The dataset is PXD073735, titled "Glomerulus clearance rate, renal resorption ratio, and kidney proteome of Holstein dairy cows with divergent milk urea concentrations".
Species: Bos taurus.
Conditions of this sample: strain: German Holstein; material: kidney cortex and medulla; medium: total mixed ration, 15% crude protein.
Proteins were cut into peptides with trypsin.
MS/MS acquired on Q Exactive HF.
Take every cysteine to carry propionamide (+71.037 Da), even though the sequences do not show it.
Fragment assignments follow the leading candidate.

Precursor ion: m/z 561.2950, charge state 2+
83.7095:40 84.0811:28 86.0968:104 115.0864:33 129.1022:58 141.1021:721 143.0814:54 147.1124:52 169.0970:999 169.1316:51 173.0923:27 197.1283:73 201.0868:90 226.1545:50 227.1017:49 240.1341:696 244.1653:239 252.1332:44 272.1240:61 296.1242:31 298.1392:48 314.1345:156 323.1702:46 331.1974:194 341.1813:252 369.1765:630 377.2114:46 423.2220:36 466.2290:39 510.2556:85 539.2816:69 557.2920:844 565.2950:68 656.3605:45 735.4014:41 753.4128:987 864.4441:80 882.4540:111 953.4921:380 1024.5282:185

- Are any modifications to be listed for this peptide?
  No modification to report.

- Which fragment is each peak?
  y1 147.11; y2 244.17; y3 331.20; y5 557.29; y6 656.36; y7 753.41; y7 2+ 377.21; y8 882.45; y9 953.49; y10 1024.53; b2 169.10; b3 240.13; b4 369.18; b5 466.23; b6 565.30; y1-H2O 129.10; y2-H2O 226.15; y5-H2O 539.28; y7-H2O 735.40; y8-H2O 864.44; a2 141.10; a4 341.18; int AA-CO 115.09; int AA 143.08; int PV-CO 169.13; int AE-CO 173.09; int PV 197.13; int AE 201.09; int EP 227.10; int AAE 272.12; int PES-H2O 296.12; int AEP 298.14; int PES 314.13; int EPVP 423.22; int PVPES 510.26; K-NH3 immonium 84.08

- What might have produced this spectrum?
  PAAEPVPESPK 99%